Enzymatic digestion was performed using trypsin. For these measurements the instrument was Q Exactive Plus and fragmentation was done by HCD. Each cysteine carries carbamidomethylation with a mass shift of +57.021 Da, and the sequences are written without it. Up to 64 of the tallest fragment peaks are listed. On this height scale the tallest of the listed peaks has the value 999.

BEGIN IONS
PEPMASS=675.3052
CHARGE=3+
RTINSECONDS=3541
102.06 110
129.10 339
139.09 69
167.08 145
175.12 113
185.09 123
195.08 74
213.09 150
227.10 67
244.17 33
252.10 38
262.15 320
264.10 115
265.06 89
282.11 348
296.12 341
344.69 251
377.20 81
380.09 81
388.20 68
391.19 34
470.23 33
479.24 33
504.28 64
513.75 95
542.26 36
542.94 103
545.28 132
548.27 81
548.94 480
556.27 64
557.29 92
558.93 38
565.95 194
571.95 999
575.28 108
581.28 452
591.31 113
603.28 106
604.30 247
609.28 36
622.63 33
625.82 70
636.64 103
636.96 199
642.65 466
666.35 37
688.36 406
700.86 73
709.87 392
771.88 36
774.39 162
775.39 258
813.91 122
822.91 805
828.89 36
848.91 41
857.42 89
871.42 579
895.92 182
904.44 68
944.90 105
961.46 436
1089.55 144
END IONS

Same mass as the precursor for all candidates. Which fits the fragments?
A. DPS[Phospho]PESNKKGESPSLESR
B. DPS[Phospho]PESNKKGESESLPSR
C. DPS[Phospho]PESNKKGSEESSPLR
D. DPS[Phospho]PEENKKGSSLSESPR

(A)
Tally of matched b and y ions: 19 for A, 16 for B, 13 for C and 11 for D.

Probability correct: 0.99
Fragment assignments:
y15++	822.91
y15+++	548.94
precursor-H3PO4+++	642.65
y9+	961.46
y6+	688.36
y13++	709.87
b3-H3PO4+	282.11
y2+	262.15
y7+	775.39
y6++	344.69
y17+++	636.96
y14++	774.39
b2+	213.09
y10+	1089.55
y10++	545.28
a2+	185.09
y15-H2O++	813.91
y5+	591.31
y1+	175.12
imm. E	102.06
y16-H3PO4++	857.42
internal PS[Phospho]	265.06
b3+	380.09
b2-H2O+	195.08
y13-H2O++	700.86
y7++	388.20
y8+	904.44
internal PE	227.10
y4+	504.28
y12++	666.35
y3+	391.19